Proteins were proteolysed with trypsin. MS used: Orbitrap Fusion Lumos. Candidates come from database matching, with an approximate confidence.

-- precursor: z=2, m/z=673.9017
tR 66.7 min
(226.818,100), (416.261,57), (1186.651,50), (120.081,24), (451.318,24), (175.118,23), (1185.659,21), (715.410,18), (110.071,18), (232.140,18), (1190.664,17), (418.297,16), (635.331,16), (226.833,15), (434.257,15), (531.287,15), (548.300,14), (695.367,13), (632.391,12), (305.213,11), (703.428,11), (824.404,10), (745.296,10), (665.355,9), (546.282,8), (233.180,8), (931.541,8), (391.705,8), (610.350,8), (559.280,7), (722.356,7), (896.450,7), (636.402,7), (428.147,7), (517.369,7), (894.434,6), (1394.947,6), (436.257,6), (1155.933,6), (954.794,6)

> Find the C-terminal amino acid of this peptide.
Arginine, symbol R.

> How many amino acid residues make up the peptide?
Number of residues: 9.

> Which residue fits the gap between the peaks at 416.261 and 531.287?
A residue mass of 115.027, that of asparagine (N) with deamidation, matches the observed gap of 115.026.

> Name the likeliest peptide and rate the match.
1) [+304.2071]-LVDAIN[+0.9840]QLR (prob. 0.99)

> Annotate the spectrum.
mz,ion
416.261,y3
175.118,y1
715.410,y6
418.297,b1
531.287,y4
632.391,b3
305.213,cleaved tag
703.428,b4
931.541,b6
517.369,b2